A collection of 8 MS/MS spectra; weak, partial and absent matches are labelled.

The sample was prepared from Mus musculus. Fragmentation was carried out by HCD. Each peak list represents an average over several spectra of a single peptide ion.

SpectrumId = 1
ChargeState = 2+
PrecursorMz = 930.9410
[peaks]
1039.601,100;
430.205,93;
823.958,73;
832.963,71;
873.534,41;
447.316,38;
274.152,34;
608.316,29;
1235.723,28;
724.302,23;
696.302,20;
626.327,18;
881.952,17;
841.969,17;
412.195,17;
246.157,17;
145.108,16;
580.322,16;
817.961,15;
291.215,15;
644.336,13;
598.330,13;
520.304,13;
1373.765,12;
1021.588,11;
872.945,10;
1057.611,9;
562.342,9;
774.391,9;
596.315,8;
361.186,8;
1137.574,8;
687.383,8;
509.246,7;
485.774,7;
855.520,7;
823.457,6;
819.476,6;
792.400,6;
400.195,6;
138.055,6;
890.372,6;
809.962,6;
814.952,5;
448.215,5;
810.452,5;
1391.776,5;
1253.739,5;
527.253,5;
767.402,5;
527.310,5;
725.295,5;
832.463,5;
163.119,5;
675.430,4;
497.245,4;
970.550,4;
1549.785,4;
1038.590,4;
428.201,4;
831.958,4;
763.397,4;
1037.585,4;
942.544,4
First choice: (itraq4)-ESS(ph)PVPS(ph)PTLDRK(itraq4)
Chance of being right: 98%
Elemental formula: C68[13C]6H127N19[15N]2O30P2
Stretches of unproven order: S3-V5, P6-S7, P8-T9
Fragment ions: {"y1": 291.215, "y2": 447.316, "y3": 562.342, "y4": 675.430, "y6": 873.534, "y8": 1137.574, "b1": 274.152, "b2": 361.186, "b5": 724.302, "y6-H2O": 855.520, "y7-H3PO4": 942.544, "y8-H3PO4": 1039.601, "y8-H3PO4^2": 520.304, "y10-H3PO4": 1235.723, "b3-H3PO4": 430.205, "b4-H3PO4": 527.253, "b5-H3PO4": 626.327, "b7-H3PO4": 890.372, "a1": 246.157, "a5": 696.302, "p-H3PO4^2": 881.952, "whole tag": 145.108, "b5 iso1": 725.295}

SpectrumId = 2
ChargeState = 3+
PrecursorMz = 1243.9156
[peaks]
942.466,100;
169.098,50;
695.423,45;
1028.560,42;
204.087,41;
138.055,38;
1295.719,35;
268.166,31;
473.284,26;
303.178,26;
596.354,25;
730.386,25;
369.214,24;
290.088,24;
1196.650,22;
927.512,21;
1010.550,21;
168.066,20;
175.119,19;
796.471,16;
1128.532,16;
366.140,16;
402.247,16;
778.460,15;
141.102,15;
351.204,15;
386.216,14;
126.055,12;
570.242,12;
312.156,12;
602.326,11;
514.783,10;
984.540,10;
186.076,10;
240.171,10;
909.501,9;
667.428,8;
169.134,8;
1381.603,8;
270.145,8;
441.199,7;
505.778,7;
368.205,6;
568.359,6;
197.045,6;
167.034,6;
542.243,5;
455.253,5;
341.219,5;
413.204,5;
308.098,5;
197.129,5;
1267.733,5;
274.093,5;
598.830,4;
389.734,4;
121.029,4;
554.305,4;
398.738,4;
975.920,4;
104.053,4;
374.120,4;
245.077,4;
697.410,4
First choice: (itraq4)-GPSPLVTMTPAVPAVT(ph)PVDEESSDGEPDQEAVQR
Chance of being right: 40%
Not ruled out: (itraq4)-GPSPLVTMTPAVPAVTPVDEESS(ph)DGEPDQEAVQR, probability 25%; (itraq4)-GPSPLVTMTPAVPAVTPVDEES(ph)SDGEPDQEAVQR, probability 25%
Localization is not certain.
Fragment ions for the first candidate: {"y1": 175.119, "y2": 303.178, "y3": 402.247, "y4": 473.284, "y5": 602.326, "y6": 730.386, "y8": 942.466, "y10": 1128.532, "b3": 386.216, "b5": 596.354, "b6": 695.423, "b7": 796.471, "b8": 927.512, "b9": 1028.560, "b11": 1196.650, "b12": 1295.719, "b3-H2O": 368.205, "b7-H2O": 778.460, "b8-H2O": 909.501, "b9-H2O": 1010.550, "a5": 568.359, "a6": 667.428, "a12": 1267.733, "internal-PA-CO": 141.102, "internal-PA": 169.098, "internal-VP-CO": 169.134, "internal-VP": 197.129, "internal-DE": 245.077, "internal-PAV": 268.166, "internal-TPA": 270.145, "internal-PVD": 312.156, "internal-TPAV": 369.214, "internal-DEE": 374.120, "internal-PVDE": 441.199, "internal-PVDEE": 570.242, "imm M": 104.053}

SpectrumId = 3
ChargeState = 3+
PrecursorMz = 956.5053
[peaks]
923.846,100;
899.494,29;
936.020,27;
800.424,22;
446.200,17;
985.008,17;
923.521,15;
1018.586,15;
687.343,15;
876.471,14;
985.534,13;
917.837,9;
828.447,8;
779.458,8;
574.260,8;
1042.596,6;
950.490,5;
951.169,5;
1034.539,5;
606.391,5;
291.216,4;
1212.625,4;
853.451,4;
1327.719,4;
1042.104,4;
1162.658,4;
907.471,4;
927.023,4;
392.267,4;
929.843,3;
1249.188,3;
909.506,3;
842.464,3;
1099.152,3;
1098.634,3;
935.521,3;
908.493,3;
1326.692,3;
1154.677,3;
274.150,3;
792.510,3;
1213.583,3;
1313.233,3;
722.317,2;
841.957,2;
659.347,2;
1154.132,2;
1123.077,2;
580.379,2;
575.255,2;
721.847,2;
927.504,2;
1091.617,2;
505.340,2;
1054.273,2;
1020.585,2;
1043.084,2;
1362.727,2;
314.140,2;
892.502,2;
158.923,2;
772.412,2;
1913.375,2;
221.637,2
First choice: (itraq4)-EGDQLIVPSEPTK(itraq4)S(ph)PESVTLTK(itraq4)
Chance of being right: 98%
Elemental formula: C114[13C]9H208N28[15N]3O44P
Stretches of unproven order: G2-D3, P8-E10, P11-K13, P15-V18
Fragment ions: {"y1": 291.216, "y2": 392.267, "y3": 505.340, "y4": 606.391, "y8": 1018.586, "y12^2": 828.447, "y15^2": 985.008, "y16^2": 1034.539, "b1": 274.150, "b3": 446.200, "b4": 574.260, "b5": 687.343, "b6": 800.424, "b7": 899.494, "b10": 1212.625, "b13^2": 841.957, "y12-H3PO4^2": 779.458, "y15-H3PO4^2": 936.020, "y17-H3PO4^2": 1042.104, "y18-H3PO4^2": 1098.634, "y19-H3PO4^2": 1162.658, "b14-H3PO4^2": 876.471, "a5": 659.347, "p-H3PO4^3": 923.846, "p-H2O^3": 950.490, "b4 iso1": 575.255, "b13^2 iso1": 842.464, "y17-H3PO4^2 iso1": 1042.596, "y17-H3PO4^2 iso2": 1043.084, "y18-H3PO4^2 iso1": 1099.152}

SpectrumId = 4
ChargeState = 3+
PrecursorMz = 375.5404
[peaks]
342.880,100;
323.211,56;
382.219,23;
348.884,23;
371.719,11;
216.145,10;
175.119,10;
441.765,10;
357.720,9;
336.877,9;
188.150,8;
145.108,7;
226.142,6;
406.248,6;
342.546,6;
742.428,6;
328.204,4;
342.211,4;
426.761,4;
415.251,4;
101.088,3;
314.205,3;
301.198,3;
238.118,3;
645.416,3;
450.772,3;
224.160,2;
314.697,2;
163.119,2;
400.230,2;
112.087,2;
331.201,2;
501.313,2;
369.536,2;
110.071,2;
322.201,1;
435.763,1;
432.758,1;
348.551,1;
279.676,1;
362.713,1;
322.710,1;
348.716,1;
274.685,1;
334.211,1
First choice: (itraq4)-APS(ph)PTK(itraq4)R
Chance of being right: 99%
Elemental formula: C40[13C]6H82N13[15N]2O15P
Stretches of unproven order: P2-S3
Fragment ions: {"y1": 175.119, "y2^2": 224.160, "y3^2": 274.685, "y4": 645.416, "y4^2": 323.211, "b1": 216.145, "y4-H2O^2": 314.205, "y4-NH3^2": 314.697, "y5-H3PO4^2": 357.720, "y6-H3PO4^2": 406.248, "b3-H3PO4": 382.219, "b6-H3PO4^2": 426.761, "a1": 188.150, "p-H3PO4^3": 342.880, "p-H2O^3": 369.536, "imm R-NH3": 112.087, "whole tag": 145.108}

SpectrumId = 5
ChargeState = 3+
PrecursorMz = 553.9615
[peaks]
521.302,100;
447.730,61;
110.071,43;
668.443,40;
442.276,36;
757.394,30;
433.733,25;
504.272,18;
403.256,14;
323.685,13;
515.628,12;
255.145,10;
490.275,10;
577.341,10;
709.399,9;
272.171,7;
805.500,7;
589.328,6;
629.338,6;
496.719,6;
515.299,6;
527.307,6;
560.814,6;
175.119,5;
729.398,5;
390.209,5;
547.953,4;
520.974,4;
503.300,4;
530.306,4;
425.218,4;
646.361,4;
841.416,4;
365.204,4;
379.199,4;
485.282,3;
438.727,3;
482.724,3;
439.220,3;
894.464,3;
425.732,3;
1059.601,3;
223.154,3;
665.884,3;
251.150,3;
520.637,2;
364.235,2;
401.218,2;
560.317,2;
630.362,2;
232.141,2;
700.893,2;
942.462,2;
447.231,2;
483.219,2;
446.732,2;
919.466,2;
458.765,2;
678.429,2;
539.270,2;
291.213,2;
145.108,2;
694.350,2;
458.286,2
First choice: (itraq4)-SASLGS(ph)QHLLGLPR
Chance of being right: 99%
Elemental formula: C66[13C]3H119N21[15N]O23P
Stretches of unproven order: A2-S3, L4-G5, S6-Q7, G11-L12
Fragment ions: {"y1": 175.119, "y2": 272.171, "y4": 442.276, "y6": 668.443, "y7": 805.500, "y7^2": 403.256, "b1": 232.141, "b3": 390.209, "b5": 560.317, "b8^2": 496.719, "y2-NH3": 255.145, "y10-H3PO4": 1059.601, "y10-H3PO4^2": 530.306, "y12-H3PO4^2": 630.362, "y13-H3PO4^2": 665.884, "b4-H2O": 485.282, "b6-H3PO4": 629.338, "b7-H3PO4": 757.394, "b8-H3PO4^2": 447.730, "b9-H3PO4^2": 504.272, "b10-H3PO4^2": 560.814, "b11-H3PO4^2": 589.328, "p-H3PO4^3": 521.302, "p-H2O^3": 547.953, "internal-HL-CO": 223.154, "internal-HL": 251.150, "internal-HLL": 364.235, "imm H": 110.071, "whole tag": 145.108}

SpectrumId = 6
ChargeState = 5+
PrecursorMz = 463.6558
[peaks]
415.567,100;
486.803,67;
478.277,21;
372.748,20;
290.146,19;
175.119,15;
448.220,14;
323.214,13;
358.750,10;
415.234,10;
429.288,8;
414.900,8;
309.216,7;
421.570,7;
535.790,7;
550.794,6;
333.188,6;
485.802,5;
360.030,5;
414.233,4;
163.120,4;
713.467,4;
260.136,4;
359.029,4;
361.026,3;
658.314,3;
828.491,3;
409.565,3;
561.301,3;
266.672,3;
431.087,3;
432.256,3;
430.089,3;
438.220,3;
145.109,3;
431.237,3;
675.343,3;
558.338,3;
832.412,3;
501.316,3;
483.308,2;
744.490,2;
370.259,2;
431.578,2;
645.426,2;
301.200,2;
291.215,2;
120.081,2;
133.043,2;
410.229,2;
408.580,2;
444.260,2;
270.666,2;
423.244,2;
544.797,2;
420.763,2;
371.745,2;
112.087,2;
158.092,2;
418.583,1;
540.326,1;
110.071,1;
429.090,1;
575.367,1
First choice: (itraq4)-DK(itraq4)LVLDPK(itraq4)S(ph)K(itraq4)EDDR
Chance of being right: 99%
Elemental formula: C86[13C]12H169N24[15N]4O33P
Stretches of unproven order: P7-D12
Fragment ions: {"y1": 175.119, "y2": 290.146, "y8^3": 448.220, "b1": 260.136, "b2^2": 266.672, "b3": 645.426, "b3^2": 323.214, "b4": 744.490, "b4^2": 372.748, "b5^2": 429.288, "b6^2": 486.803, "y1-NH3": 158.092, "y6-H3PO4^2": 438.220, "internal-PK(itraq4)": 370.259, "imm R-NH3": 112.087, "whole tag": 145.109}

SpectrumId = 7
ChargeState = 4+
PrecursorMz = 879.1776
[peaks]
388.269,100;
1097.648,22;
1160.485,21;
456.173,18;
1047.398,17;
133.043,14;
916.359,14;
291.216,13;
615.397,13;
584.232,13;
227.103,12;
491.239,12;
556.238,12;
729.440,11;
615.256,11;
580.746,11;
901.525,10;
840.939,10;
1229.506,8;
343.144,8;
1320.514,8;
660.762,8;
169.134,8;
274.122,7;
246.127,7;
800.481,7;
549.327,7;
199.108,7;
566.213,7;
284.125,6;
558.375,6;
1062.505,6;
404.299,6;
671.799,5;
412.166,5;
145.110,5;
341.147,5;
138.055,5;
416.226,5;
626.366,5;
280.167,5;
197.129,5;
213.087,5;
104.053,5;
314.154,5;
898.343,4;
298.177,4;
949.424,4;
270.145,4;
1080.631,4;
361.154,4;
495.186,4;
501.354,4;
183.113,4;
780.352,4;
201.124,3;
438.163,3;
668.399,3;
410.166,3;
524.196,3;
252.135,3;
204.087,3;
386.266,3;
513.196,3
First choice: (itraq4)-NYS(ph)PTEMIC(cam)ISSLLPEGGDGAPVTANGGLPK(itraq4)
Chance of being right: 95%
Elemental formula: C143[13C]6H242N37[15N]2O52PS2
Stretches of unproven order: N1-E6, I10-L14, P15-A21, P22-V23
Fragment ions: {"y1": 291.216, "y2": 388.269, "y3": 501.354, "y4": 558.375, "y5": 615.397, "y6": 729.440, "y7": 800.481, "y8": 901.525, "y10": 1097.648, "y10^2": 549.327, "y17^2": 840.939, "b6": 916.359, "b7": 1047.398, "b8": 1160.485, "b9": 1320.514, "b3-H3PO4": 491.239, "b6-H2O": 898.343, "b7-H3PO4": 949.424, "b8-H3PO4": 1062.505, "internal-PV-CO": 169.134, "internal-IS-H2O": 183.113, "internal-PV": 197.129, "internal-PT": 199.108, "internal-IS": 201.124, "internal-PE": 227.103, "internal-IC(cam)-CO": 246.127, "internal-IC(cam)": 274.122, "internal-PVT-H2O": 280.167, "internal-PEG": 284.125, "internal-PVT": 298.177, "internal-PEGG": 341.147, "internal-C(cam)IS-H2O": 343.144, "internal-C(cam)IS": 361.154, "internal-PEGGD": 456.173, "internal-PEGGDG": 513.196, "imm M": 104.053, "imm C(cam)": 133.043, "whole tag": 145.110}

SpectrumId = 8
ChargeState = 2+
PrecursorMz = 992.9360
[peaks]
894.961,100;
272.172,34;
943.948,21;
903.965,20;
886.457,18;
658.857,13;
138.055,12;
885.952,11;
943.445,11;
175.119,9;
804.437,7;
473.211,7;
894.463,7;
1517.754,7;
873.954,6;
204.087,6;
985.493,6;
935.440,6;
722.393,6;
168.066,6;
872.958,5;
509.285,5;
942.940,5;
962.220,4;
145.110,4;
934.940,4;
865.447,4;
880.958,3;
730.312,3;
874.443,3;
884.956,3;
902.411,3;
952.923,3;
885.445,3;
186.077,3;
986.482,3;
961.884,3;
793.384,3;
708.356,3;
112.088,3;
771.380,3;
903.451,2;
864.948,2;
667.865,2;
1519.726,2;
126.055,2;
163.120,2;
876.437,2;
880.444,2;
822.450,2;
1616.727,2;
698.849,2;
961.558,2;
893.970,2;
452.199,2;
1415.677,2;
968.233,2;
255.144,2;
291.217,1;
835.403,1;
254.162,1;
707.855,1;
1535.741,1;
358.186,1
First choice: (itraq4)-S(ph)GSDAGEVRPPTPAS(ph)PR
Chance of being right: 50%
Not ruled out: (itraq4)-SGS(ph)DAGEVRPPTPAS(ph)PR, probability 20%; (itraq4)-S(ph)GSDAGEVRPPT(ph)PASPR, probability 15%; (itraq4)-SGS(ph)DAGEVRPPT(ph)PASPR, probability 10%
Localization is not certain.
Fragment ions for the first candidate: {"y1": 175.119, "y2": 272.172, "y8": 902.411, "y13^2": 707.855, "y15": 1616.727, "y2-H2O": 254.162, "y2-NH3": 255.144, "y5-H3PO4": 509.285, "y8-H3PO4": 804.437, "y13-H3PO4^2": 658.857, "y13-H2O^2": 698.849, "b3-H3PO4": 358.186, "b4-H3PO4": 473.211, "b7-H3PO4": 730.312, "b9-H3PO4": 985.493, "p-H3PO4^2": 943.948, "imm R-NH3": 112.088, "whole tag": 145.110, "b9-H3PO4 iso1": 986.482}